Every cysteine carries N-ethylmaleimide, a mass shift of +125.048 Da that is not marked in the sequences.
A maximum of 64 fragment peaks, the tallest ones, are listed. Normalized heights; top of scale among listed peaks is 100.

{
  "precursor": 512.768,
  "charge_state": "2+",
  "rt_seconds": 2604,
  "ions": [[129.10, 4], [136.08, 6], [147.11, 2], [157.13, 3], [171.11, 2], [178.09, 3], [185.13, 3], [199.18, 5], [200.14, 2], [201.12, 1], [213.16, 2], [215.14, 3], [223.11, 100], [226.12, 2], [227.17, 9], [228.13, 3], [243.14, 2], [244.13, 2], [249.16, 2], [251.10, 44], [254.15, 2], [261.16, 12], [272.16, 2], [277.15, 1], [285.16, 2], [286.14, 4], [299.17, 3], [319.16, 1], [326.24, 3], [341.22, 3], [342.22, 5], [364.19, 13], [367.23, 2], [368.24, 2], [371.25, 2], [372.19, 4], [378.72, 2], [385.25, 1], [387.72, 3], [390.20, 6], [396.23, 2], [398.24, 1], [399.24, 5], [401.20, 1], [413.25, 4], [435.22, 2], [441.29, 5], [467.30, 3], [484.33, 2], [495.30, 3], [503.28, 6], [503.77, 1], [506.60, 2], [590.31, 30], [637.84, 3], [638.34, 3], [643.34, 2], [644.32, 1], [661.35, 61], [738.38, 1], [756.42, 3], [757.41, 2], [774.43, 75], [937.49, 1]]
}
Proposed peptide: SYLASLENK
Estimated confidence: very strong, 99%
Bond coverage: 8 of 8 | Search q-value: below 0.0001 | Neutral mass: 1023.521 Da | Termini: one end was not made by the enzyme | Order not shown by the fragments: none
Matched peaks:
mz,ion
129.10,y1-18
136.08,imm(Y)
147.11,y1
157.13,internal LA-28
185.13,internal LA
201.12,internal SL
215.14,internal LE-28
223.11,a2
243.14,internal LE
244.13,y2-17
249.16,internal YL-28
251.10,b2
261.16,y2
277.15,internal YL
364.19,b3
372.19,y3-18
378.72,y7-18^2
387.72,y7^2
390.20,y3
401.20,internal ASLE
435.22,b4
503.28,y4
590.31,y5
643.34,y6-18
644.32,y6-17
661.35,y6
756.42,y7-18
757.41,y7-17
774.43,y7
937.49,y8

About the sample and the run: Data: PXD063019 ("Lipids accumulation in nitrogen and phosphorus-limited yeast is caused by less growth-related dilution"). The study's record names Yarrowia lipolytica and Rhodotorula toruloides. Sample conditions: strain: IFO0880; material: cells; method: label-free data-dependent acquisition, Orbitrap Fusion Lumos. Proteolysis was carried out with trypsin. For these spectra the fragmentation method was HCD.